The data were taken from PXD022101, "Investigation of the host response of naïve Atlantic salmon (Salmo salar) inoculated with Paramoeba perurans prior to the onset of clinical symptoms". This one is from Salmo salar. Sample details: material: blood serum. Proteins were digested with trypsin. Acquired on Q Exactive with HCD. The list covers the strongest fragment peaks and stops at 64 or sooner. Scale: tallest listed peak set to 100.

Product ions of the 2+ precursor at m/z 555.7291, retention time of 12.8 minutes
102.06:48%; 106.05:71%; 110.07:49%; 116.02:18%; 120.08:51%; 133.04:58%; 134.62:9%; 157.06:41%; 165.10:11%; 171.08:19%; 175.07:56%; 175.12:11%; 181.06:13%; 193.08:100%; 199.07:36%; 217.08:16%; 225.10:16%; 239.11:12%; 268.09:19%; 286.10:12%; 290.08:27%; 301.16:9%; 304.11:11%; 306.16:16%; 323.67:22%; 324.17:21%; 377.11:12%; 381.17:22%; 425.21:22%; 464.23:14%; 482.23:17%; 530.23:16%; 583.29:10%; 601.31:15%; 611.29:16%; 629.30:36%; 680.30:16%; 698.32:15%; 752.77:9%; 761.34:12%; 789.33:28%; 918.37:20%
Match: VSHTGFC[Carbamidomethyl]ESS
Confidence: secure, 99%
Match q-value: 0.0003 | Source protein: Plasma retinol-binding protein II (LOC106578982, A0A1S3NEB8) | Taxon: Salmo salar
Peak assignments:
m/z 106.05: y1
m/z 193.08: y2
m/z 324.17: b3
m/z 425.21: b4
m/z 482.23: b5
m/z 629.30: b6
m/z 789.33: b7
m/z 918.37: b8
m/z 175.07: y2-H2O
m/z 304.11: y3-H2O
m/z 306.16: b3-H2O
m/z 464.23: b5-H2O
m/z 611.29: b6-H2O
m/z 601.31: a6
m/z 761.34: a7
m/z 199.07: internal ES-H2O
m/z 217.08: internal ES
m/z 225.10: internal SH
m/z 239.11: internal HT
m/z 290.08: internal C[Carbamidomethyl]E
m/z 377.11: internal C[Carbamidomethyl]ES
m/z 102.06: Imm-E
m/z 110.07: Imm-H
m/z 120.08: Imm-F
m/z 133.04: Imm-C(cam)